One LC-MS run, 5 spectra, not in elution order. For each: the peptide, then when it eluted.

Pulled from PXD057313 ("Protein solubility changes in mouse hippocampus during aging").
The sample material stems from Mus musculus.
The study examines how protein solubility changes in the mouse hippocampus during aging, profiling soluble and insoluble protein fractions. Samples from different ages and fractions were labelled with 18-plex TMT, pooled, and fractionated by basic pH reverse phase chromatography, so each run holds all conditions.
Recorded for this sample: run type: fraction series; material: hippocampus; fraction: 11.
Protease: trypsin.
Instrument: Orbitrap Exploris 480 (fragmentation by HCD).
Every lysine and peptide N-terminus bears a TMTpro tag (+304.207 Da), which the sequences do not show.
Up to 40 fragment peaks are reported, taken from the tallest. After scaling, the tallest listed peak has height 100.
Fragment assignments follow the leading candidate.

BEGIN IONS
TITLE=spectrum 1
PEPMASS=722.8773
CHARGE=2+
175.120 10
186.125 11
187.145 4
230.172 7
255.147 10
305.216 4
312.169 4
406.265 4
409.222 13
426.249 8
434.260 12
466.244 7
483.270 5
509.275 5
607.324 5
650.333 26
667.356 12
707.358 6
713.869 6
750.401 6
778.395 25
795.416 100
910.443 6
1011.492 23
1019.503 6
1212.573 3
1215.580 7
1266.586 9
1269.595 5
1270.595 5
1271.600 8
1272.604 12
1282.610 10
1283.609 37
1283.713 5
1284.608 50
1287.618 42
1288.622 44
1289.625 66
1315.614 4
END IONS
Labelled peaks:
y1 +R	175.120
y4 +PGP	426.249
y5 +G	483.270
y7 +PS	667.356
y9 +GA	795.416
y10 +D	910.443
y11 +T	1011.492
b1 +E	434.260
b3 +TD	650.333
b4 +G	707.358
b5 +A	778.395
b8 +PSG	1019.503
y2-NH3	255.147
y3-NH3	312.169
y4-NH3	409.222
y5-NH3	466.244
a1	406.265
a5	750.401
precursor-H2O^2	713.869
whole tag	305.216
Best hit: ETDGAPSGPGPR, probability 99%
RT (min): 25.5

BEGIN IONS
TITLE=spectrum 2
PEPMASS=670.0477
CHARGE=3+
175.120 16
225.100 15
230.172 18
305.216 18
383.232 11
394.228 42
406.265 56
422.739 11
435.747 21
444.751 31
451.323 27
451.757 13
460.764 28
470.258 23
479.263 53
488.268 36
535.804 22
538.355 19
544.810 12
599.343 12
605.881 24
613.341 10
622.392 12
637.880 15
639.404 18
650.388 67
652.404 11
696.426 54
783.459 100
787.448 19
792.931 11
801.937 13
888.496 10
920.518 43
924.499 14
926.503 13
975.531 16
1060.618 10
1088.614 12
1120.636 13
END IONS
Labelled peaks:
y1 +K	451.323
y2 +S	538.355
y3 +T	639.404
y4 +G	696.426
y5 +S	783.459
y6 +H	920.518
y6^2	460.764
y8 +SL	1120.636
y12^2	801.937
b1 +T	406.265
b3 +PF	650.388
b4 +H	787.448
b4^2	394.228
b5 +T	888.496
b5^2	444.751
b6 +S	975.531
b6^2	488.268
b7 +L	1088.614
b7^2	544.810
b8^2 +H	613.341
y5-H2O^2	383.232
y6-H2O^2	451.757
y12-H2O^2	792.931
b5-H2O^2	435.747
b6-H2O^2	479.263
b7-H2O^2	535.804
a3	622.392
a7	1060.618
internal-HS	225.100
whole tag	305.216
Best hit: TPFHTSLHSGTSK, probability 99%
RT (min): 55.4

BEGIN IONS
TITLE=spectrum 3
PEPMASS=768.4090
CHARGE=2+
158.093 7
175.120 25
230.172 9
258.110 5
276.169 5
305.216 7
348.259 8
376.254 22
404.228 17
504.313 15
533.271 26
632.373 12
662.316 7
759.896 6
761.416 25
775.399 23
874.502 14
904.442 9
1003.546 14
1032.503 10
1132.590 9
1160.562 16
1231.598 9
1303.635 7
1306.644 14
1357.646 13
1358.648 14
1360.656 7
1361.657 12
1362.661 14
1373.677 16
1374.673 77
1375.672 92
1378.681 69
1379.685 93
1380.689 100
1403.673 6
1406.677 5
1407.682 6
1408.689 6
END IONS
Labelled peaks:
y1 +R	175.120
y2 +T	276.169
y3 +Q	404.228
y4 +E	533.271
y5 +E	662.316
y6 +L	775.399
y7 +E	904.442
y8 +Q	1032.503
y9 +Q	1160.562
b1 +A	376.254
b2 +Q	504.313
b3 +Q	632.373
b4 +E	761.416
b5 +L	874.502
b6 +E	1003.546
b7 +E	1132.590
y1-NH3	158.093
a1	348.259
precursor-NH3^2	759.896
whole tag	305.216
Best hit: AQQELEEQTR, probability 99%
RT (min): 45.8

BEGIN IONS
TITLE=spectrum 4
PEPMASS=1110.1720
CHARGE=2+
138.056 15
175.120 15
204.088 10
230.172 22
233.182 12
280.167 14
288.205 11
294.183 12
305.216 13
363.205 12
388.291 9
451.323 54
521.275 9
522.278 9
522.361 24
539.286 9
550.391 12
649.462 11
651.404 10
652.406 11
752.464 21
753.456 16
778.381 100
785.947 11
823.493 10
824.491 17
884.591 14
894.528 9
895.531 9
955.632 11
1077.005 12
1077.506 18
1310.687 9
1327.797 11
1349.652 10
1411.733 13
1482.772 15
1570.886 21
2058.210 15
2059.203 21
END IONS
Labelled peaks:
y1 +K	451.323
y2 +V	550.391
y3 +V	649.462
b2 +FK	884.591
b3 +A	955.632
b7	1327.797
b10 +GAD	1570.886
b10^2	785.947
whole tag	305.216
Best hit: FKASGVEGADVVK, probability 99%
RT (min): 88.9

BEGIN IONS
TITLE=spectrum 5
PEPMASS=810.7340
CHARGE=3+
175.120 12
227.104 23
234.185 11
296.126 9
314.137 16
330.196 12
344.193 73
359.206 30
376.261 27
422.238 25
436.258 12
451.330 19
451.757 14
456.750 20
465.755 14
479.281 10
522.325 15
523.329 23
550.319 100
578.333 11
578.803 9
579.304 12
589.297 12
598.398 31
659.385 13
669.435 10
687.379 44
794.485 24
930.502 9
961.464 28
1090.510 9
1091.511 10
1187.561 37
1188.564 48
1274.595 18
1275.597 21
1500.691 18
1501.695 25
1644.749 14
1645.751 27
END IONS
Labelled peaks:
y1 +R	175.120
y3 +PS	359.206
y5 +TE	589.297
y9	961.464
y10 +E	1090.510
y11 +P	1187.561
y12 +S	1274.595
y14 +PE	1500.691
y16 +GS	1644.749
b2 +SS	479.281
b3 +A	550.319
b4 +H	687.379
b4^2	344.193
b6^2 +VG	422.238
b7 +S	930.502
b7^2	465.755
b9^2 +PE	578.803
b7-H2O^2	456.750
a3	522.325
a4	659.385
internal-PE	227.104
internal-SPE-H2O	296.126
internal-SPE	314.137
b9^2 13C	579.304
y10 13C	1091.511
y11 13C	1188.564
y12 13C	1275.597
y14 13C	1501.695
Best hit: SSAHVGSPESPEGSEVTEPSR, probability 99%
RT (min): 49.6